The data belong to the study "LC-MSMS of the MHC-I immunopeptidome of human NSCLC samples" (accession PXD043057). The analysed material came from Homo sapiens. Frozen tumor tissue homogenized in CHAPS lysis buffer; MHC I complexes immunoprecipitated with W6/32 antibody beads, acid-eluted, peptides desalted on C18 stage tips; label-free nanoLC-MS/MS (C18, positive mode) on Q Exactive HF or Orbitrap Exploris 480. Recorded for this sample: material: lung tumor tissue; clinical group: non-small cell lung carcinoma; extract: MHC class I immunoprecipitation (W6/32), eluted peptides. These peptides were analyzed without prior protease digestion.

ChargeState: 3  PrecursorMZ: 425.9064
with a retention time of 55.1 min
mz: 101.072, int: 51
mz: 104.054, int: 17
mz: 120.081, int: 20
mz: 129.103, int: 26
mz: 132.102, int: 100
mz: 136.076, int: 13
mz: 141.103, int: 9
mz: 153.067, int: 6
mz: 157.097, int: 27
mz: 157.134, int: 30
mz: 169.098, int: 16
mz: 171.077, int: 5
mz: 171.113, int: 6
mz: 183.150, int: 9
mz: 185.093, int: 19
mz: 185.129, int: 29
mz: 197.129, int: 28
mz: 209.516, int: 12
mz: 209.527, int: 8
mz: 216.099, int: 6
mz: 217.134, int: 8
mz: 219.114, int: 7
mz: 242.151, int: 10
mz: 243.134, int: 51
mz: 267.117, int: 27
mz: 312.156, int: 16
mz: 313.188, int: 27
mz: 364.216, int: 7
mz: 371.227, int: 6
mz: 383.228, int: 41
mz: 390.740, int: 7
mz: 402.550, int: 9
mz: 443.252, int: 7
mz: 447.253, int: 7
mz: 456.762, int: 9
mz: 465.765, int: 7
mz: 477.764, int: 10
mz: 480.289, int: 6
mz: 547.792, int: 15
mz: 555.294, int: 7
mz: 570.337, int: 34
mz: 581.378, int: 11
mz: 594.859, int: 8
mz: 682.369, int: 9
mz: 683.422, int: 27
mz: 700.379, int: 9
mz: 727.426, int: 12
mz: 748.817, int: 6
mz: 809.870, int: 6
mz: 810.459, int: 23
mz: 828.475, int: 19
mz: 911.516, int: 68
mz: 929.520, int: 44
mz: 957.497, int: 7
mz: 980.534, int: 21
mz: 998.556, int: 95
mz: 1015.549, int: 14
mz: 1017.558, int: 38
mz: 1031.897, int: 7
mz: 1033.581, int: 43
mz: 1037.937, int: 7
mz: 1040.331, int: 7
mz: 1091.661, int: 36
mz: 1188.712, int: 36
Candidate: KPRTPFTTSQL, probability 99%
Modifications: none
Calculated mass: 1274.6983 Da
Precursor mass error: -0.7 ppm
Bond coverage: 4 of 10
Source protein: Homeobox protein MSX-2 (MSX2, P35548)
Residues: 144-154
Protein's organism: Homo sapiens
Precursor neutral mass: 1274.697 Da
Order not fixed by the main ion series: K1-F6, S9-Q10
Annotation:
imm Q 101.072
imm F 120.081
y1 132.102
y2-18 242.151
y2-17 243.134
b6^2 364.216
internal-PRTPFT 700.379
b6 727.426
b7-18 810.459
b7 828.475
b8-18 911.516
b8 929.520